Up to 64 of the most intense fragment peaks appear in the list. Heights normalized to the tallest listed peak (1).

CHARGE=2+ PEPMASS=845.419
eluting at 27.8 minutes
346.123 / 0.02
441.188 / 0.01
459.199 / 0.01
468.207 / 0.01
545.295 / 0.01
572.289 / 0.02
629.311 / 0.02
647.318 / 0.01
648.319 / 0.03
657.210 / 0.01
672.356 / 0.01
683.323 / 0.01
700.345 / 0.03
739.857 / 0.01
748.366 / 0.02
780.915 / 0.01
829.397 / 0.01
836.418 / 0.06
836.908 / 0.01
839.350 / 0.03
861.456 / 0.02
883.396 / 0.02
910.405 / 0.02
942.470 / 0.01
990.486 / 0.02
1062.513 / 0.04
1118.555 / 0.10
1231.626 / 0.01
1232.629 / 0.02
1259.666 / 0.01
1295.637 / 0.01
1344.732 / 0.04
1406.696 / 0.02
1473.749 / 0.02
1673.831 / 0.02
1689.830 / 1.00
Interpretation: ESELLGAELTAYHTR, 0.99
Monoisotopic mass: 1688.8370 Da | Explained intensity: 85% | Organism: Periconia digitata
Ion assignments: y5 647.318, y6 748.366, y7 861.456, y8 990.486, y10 1118.555, y11 1231.626, y12 1344.732, y13 1473.749, y14^2 780.915, b3 346.123, b4 459.199, b5 572.289, b6 629.311, b7 700.345, b8 829.397, b9 942.470, b4-18 441.188, a7 672.356, prec-18^2 836.418, prec-17^2 836.908, prec 1689.830, y11+i 1232.629

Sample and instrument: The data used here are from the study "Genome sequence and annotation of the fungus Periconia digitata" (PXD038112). This one is from Periconia digitata. Conditions of this sample: strain: Y3 (CNCM I-4278); material: mycelium. Proteins were proteolysed with trypsin. Measured on timsTOF Pro.